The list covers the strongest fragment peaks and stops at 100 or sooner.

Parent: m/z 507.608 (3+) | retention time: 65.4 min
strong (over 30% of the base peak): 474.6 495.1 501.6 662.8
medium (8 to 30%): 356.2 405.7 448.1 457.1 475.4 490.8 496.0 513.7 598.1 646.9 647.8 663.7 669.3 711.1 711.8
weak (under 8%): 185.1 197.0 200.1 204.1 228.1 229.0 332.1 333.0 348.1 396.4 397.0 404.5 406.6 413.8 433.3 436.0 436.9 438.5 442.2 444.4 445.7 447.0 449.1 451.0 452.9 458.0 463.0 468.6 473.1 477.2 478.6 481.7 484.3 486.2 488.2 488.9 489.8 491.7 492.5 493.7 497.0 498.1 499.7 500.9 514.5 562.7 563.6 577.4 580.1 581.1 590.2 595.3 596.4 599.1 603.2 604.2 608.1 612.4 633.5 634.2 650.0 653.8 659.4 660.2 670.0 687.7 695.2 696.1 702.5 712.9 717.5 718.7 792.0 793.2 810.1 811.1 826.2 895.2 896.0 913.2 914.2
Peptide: HILSFIDSIYQGK
Match probability: 99%
Other possibilities: none
Modified residues: none | Theoretical neutral mass: 1519.8035 Da | Intensity explained: 31% | Bonds covered: 6 of 12 | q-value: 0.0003 | Observed mass: 1519.802 Da | Stretches of unproven order: H1-F5, Q11-K13
Annotation: 332.1 y3 | 356.2 b6²⁺ | 405.7 y7²⁺ | 448.1 b8-H2O²⁺ | 457.1 b8²⁺ | 495.1 y4 | 496.0 y4+i | 501.6 prec-H2O³⁺ | 513.7 b9²⁺ | 598.1 b5 | 599.1 b5+i | 608.1 y5 | 695.2 y6 | 711.1 b6 | 826.2 b7

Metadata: Cleaved with trypsin. Method used for fragmentation: CID. Expect fragment mass errors of up to 0.5 m/z.